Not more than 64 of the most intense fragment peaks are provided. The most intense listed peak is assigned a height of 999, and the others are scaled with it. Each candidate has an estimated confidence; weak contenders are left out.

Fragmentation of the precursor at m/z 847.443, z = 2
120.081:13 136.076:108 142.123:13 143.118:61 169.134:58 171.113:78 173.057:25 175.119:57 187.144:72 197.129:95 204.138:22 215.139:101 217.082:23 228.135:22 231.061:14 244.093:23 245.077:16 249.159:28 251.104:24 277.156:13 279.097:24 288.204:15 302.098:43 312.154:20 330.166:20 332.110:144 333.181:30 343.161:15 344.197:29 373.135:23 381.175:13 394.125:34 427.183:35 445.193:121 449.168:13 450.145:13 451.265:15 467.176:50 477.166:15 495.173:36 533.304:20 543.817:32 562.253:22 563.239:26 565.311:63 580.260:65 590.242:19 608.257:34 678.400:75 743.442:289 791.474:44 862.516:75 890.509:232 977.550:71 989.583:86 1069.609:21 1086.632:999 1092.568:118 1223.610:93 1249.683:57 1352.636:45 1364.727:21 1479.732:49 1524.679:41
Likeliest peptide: LTDDYPVFPISAVTR
Match probability: 99%
Formula: C78H120N18O24; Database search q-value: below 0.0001; Protein match: GTPase Obg (obg, P20964); Taxon: Bacillus subtilis
What each peak is: imm(F) = 120.081, imm(Y) = 136.076, int. AV-28 = 143.118, int. AV = 171.113, y1 = 175.119, a2 = 187.144, b2-18 = 197.129, b2 = 215.139, int. TD = 217.082, int. DD = 231.061, int. DY-28 = 251.104, int. DY = 279.097, b3-18 = 312.154, b3 = 330.166, int. TDD = 332.110, int. PVF = 344.197, int. DDY = 394.125, b4-18 = 427.183, b4 = 445.193, int. TDDY = 495.173, y5 = 533.304, y10(2+) = 543.817, a5 = 580.260, b5-18 = 590.242, b5 = 608.257, y7 = 743.442, y8 = 890.509, y9 = 989.583, y10-17 = 1069.609, y10 = 1086.632, y11 = 1249.683, y12 = 1364.727

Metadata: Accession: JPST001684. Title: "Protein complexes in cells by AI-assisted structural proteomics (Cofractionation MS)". Taxon: Bacillus subtilis subsp. subtilis str. 168. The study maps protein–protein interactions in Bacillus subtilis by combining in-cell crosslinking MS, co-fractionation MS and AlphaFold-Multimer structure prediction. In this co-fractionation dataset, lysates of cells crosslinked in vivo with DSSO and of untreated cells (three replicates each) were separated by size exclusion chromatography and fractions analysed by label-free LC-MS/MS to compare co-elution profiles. Sample details: strain: 168. Enzymatic digestion was performed using trypsin. MS/MS acquired on Q Exactive.